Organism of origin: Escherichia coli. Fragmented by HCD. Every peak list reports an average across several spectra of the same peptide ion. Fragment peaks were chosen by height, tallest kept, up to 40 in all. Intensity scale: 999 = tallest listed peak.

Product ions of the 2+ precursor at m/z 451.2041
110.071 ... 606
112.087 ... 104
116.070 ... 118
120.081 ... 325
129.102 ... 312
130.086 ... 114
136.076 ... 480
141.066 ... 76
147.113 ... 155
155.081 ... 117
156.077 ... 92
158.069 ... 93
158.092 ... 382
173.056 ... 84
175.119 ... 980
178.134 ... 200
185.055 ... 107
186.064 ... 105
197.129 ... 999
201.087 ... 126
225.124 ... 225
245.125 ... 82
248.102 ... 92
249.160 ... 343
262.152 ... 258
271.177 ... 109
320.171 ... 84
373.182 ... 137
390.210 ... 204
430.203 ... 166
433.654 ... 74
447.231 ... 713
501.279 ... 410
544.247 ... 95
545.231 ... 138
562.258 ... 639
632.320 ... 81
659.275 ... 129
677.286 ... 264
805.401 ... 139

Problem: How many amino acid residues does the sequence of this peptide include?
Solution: 8 amino acid residues.

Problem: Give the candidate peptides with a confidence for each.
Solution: Q(pyro)LDN(deam)GQSR - 99%

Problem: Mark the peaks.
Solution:
112.087 → immonium R-NH3
158.092 → y1-NH3
173.056 → internal N(deam)G
175.119 → y1
197.129 → a2
225.124 → b2
245.125 → y2-NH3
262.152 → y2
373.182 → y3-NH3
390.210 → y3
430.203 → y4-NH3
447.231 → y4
544.247 → y5-H2O
545.231 → y5-NH3
562.258 → y5
659.275 → y6-H2O
677.286 → y6